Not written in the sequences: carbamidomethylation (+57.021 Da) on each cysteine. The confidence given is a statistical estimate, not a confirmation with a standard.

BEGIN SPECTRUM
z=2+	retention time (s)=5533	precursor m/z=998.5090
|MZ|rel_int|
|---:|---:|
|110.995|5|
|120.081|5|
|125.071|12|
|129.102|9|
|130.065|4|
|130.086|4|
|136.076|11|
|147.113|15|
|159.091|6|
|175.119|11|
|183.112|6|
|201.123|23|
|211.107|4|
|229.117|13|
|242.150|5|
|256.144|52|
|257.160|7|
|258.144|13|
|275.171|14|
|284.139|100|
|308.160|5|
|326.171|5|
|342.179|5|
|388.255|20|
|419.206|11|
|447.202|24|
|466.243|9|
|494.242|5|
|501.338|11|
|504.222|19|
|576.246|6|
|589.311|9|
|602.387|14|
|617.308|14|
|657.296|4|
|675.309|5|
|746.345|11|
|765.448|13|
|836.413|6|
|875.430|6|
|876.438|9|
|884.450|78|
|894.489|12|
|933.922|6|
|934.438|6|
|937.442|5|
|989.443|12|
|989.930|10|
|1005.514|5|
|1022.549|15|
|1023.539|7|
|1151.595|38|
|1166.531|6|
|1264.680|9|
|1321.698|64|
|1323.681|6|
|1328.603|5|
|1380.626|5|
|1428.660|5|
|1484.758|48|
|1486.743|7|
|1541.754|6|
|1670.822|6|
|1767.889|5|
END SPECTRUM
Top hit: EVPWYGIEQEYTLLQK
Confidence: confident, 99%
Modifications: none | Formula: C94H138N20O28 | Calculated monoisotopic mass: 1994.9989 Da | Bond coverage: 14 of 15
Interpreted peaks: 147.113 (y1) | 275.171 (y2) | 388.255 (y3) | 501.338 (y4) | 602.387 (y5) | 765.448 (y6) | 894.489 (y7) | 1022.549 (y8) | 1151.595 (y9) | 1264.680 (y10) | 1321.698 (y11) | 1484.758 (y12) | 1767.889 (y14) | 884.450 (y14++) | 229.117 (b2) | 326.171 (b3) | 675.309 (b5) | 129.102 (y1-H2O) | 130.086 (y1-NH3) | 257.160 (y2-H2O) | 258.144 (y2-NH3) | 1005.514 (y8-NH3) | 211.107 (b2-H2O) | 308.160 (b3-H2O) | 494.242 (b4-H2O) | 657.296 (b5-H2O) | 201.123 (a2) | 242.150 (internal LQ) | 256.144 (internal PW-CO) | 284.139 (internal PW) | 447.202 (internal PWY) | 504.222 (internal PWYG) | 617.308 (internal PWYGI) | 746.345 (internal PWYGIE) | 136.076 (immonium Y) | 159.091 (immonium W)

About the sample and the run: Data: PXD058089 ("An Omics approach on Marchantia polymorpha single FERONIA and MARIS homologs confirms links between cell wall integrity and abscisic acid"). Sample species: Marchantia polymorpha. Conditions of this sample: run type: fraction series; material: thallus with rhizoids; pooled conditions: Tak-1, Tak-2, Mpfer-1, Mpmri-1; extract: strong cation exchange fractionation; fraction: SCX fraction 8. Digestion was done with trypsin. Instrument: Q Exactive Plus, HCD.